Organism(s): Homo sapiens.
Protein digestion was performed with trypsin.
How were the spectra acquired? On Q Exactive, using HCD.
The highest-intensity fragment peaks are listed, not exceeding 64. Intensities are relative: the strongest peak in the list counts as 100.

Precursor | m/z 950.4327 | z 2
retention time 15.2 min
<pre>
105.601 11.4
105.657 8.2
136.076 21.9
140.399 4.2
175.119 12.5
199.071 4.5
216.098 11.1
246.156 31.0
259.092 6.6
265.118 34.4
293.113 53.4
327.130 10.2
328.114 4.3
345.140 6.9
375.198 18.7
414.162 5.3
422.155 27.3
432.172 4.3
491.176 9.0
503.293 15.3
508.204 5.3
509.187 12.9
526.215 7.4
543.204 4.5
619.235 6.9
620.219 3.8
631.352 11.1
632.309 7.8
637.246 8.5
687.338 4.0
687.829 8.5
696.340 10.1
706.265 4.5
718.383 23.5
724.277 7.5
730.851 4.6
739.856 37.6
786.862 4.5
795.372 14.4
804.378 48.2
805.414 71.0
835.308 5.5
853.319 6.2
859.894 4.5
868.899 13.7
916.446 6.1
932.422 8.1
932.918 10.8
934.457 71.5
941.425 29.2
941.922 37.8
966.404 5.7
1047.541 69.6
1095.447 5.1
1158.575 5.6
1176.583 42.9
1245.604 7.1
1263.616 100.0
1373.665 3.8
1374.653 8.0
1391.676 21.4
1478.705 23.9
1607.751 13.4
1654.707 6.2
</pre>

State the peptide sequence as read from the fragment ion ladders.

The precursor at m/z 950.4327 with charge 2+ has a neutral mass of 1898.851 Da.

We read the y series from the C-terminus, starting from water plus a proton (19.018):
y1 175.119: +156.101 = R
y2 246.156: +71.037 = A
y3 375.198: +129.042 = E
y4 503.293: +128.095 = K
y5 631.352: +128.059 = Q
y6 718.383: +87.031 = S
y7 805.414: +87.031 = S
y8 934.457: +129.043 = E
y9 1047.541: +113.084 = L/I
y10 1176.583: +129.042 = E
y11 1263.616: +87.033 = S
y12 1391.676: +128.060 = Q
y13 1478.705: +87.029 = S
y14 1607.751: +129.046 = E
Last y ion to whole peptide (MH+): 292.11 = a gap that may be E + Y (this step gives no order)

Reading the b ions from the N-terminus, with a proton (1.007) as the start:
b2 293.113: +292.106 = a gap that may be E + Y (this step gives no order)
b3 422.155: +129.042 = E
b4 509.187: +87.032 = S
b5 637.246: +128.059 = Q
b6 724.277: +87.031 = S
b7 853.319: +129.042 = E
b8 966.404: +113.085 = L/I
b9 1095.447: +129.043 = E
b? 1654.707: +559.260 = a gap (residues unknown)
Gap from the last b ion to MH+ - H2O: 227.14 = a gap that may be A + R, or L/I + N, or Q + V (this step gives no order)

Sequence with mass gaps: <292.106>ESQSELESSQKEAR. L = Leu or Ile.

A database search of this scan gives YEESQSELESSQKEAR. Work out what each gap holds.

292.106: YE, 292.106 by calculation
Its calculated mass is 1898.849 Da, and the precursor gives 1898.851.

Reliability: 99%
Peak annotations: y1 at 175.12 | y2 at 246.16 | y3 at 375.20 | y4 at 503.29 | y5 at 631.35 | y6 at 718.38 | y7 at 805.41 | y8 at 934.46 | y9 at 1047.54 | y10 at 1176.58 | y11 at 1263.62 | y11 2+ at 632.31 | y12 at 1391.68 | y12 2+ at 696.34 | y13 at 1478.71 | y13 2+ at 739.86 | y14 at 1607.75 | y14 2+ at 804.38 | y15 2+ at 868.90 | b2 at 293.11 | b3 at 422.16 | b4 at 509.19 | b5 at 637.25 | b6 at 724.28 | b7 at 853.32 | b8 at 966.40 | b9 at 1095.45 | b14 at 1654.71 | y8-H2O at 916.45 | y10-H2O at 1158.58 | y11-H2O at 1245.60 | y12-H2O at 1373.67 | y12-NH3 at 1374.65 | y12-H2O 2+ at 687.34 | y12-NH3 2+ at 687.83 | y13-H2O 2+ at 730.85 | y14-H2O 2+ at 795.37 | y15-H2O 2+ at 859.89 | b4-H2O at 491.18 | b5-H2O at 619.24 | b5-NH3 at 620.22 | b6-H2O at 706.27 | b7-H2O at 835.31 | a2 at 265.12 | precursor-H2O 2+ at 941.43 | precursor-NH3 2+ at 941.92 | SQ internal at 216.10 | EE internal at 259.09 | ESQ-H2O internal at 327.13 | ESQ internal at 345.14 | ESQS internal at 432.17 | Y immonium at 136.08